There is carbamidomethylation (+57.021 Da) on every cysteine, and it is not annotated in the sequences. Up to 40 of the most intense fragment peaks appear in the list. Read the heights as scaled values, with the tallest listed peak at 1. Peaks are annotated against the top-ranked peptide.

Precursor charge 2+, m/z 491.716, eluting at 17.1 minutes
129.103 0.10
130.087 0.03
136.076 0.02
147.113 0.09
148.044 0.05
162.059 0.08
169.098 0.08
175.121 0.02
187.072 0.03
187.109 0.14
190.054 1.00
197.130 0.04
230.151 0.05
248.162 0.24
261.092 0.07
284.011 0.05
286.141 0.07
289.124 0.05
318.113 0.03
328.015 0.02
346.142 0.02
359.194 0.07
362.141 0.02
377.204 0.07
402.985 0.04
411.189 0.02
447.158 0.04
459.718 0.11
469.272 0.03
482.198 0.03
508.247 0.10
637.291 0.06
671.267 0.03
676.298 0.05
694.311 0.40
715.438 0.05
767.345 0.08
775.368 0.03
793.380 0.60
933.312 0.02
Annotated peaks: y1 +K at 147.113; y2 +T at 248.162; y3 +E at 377.204; y4 +M at 508.247; y5 +E at 637.291; y6 +G at 694.311; y7 +V at 793.380; b1 +[+42.0106]-M[+15.9949] at 190.054; b2 +V at 289.124; b3 +G at 346.142; y1-H2O at 129.103; y1-NH3 at 130.087; y2-H2O at 230.151; y3-H2O at 359.194; y6-H2O at 676.298; y7-H2O at 775.368; b4-CH4SO at 411.189; a1 at 162.059; precursor-CH4SO++ at 459.718; int(GE) at 187.072; int(EM) at 261.092; int(VGE) at 286.141; int(GEM) at 318.113; int(MET) at 362.141; int(GEME) at 447.158
Peptide: [+42.0106]-M[+15.9949]VGEMETK 99%
Explained intensity: 83% | Bonds covered: 7 of 7 | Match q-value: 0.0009 | Neutral mass: 981.417 Da | Order not shown by the fragments: none

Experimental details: This one is from Homo sapiens. Experimental condition: strain: HepG2; material: cell lysate; extract: biotinylated RNA probe streptavidin pull-down; fraction: gel band 07. Digestion was done with trypsin. The measurements were made on Orbitrap Fusion Lumos.